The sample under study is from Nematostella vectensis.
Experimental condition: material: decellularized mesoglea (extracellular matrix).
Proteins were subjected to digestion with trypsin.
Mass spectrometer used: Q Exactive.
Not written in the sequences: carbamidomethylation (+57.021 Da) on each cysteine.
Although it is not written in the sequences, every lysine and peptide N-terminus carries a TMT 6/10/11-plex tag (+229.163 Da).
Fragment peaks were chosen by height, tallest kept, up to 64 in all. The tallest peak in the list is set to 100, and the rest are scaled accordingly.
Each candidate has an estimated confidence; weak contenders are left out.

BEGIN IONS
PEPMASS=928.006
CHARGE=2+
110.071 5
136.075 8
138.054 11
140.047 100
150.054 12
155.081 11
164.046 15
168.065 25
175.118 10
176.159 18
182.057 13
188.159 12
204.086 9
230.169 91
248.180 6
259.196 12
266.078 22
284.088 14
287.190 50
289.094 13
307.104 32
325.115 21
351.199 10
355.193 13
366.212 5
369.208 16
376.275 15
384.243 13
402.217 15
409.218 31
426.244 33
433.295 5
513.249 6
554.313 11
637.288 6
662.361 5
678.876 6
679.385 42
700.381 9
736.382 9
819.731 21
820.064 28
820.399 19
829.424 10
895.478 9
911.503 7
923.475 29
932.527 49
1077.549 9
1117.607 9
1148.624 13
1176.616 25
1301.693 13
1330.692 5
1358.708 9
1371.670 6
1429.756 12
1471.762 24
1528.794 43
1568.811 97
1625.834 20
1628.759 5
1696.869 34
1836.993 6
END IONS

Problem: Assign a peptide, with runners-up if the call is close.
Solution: GPP(ox)GPSGQPGVPGVPGPR 90%

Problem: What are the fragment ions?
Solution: 175.118 y(1) | 426.244 y(4) | 679.385 y(7) | 932.527 y(10) | 1117.607 y(12) | 1301.693 y(14) | 1358.708 y(15) | 1471.762 y(16) | 736.382 y(16)^2 | 1568.811 y(17) | 287.190 b(1) | 384.243 b(2) | 554.313 b(4) | 923.475 b(8) | 1077.549 b(10) | 1176.616 b(11) | 1330.692 b(13) | 1429.756 b(14) | 409.218 y(4)-17 | 662.361 y(7)-17 | 259.196 a(1) | 895.478 a(8) | 1148.624 a(11) | 351.199 PGVP internal | 230.169 cleaved tag

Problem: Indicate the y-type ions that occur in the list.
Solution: y1, y4, y7, y10, y12, y14, y15, y16 and y17.

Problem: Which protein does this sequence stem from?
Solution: Uncharacterized protein (NEMVEDRAFT_v1g205488, A7S1U6), residues 352 to 369.